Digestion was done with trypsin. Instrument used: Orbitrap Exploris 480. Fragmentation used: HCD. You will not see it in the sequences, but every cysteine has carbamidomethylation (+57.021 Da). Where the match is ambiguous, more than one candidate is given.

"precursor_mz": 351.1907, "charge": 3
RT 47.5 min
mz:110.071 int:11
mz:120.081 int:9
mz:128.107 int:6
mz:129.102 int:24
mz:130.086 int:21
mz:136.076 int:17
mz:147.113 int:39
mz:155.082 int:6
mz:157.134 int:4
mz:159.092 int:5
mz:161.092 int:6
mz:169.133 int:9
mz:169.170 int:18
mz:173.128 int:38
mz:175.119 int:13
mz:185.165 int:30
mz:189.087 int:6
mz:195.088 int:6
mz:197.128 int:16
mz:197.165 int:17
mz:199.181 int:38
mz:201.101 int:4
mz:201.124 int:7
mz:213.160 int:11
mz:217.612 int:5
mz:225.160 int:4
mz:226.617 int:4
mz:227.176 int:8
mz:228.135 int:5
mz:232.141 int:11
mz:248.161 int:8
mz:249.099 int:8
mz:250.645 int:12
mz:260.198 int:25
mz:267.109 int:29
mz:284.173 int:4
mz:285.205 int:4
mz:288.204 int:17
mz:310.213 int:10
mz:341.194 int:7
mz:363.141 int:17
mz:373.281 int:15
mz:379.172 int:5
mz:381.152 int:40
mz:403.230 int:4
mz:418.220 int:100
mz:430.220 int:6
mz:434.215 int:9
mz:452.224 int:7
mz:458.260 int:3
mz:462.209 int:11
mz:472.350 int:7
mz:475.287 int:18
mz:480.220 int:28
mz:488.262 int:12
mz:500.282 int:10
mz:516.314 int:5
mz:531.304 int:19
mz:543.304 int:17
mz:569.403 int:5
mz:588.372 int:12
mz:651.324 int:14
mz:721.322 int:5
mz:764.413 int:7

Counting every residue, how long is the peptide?
A total of 9 residues.

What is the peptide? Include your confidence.
VTSLYFGHK
Match probability: 99%

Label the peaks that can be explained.
147.113 → y1
173.128 → a2
129.102 → y1-H2O
130.086 → y1-NH3
136.076 → immonium Y
651.324 → y5
488.262 → y4
110.071 → immonium H
120.081 → immonium F
341.194 → y3
764.413 → y6
201.124 → b2
284.173 → y2
Probable co-eluting peptide: EHNVPVIIK (3+), giving y2 260.198, b2 267.109, y3 373.281, b3 381.152, y4 472.350, b4 480.220, y5 569.403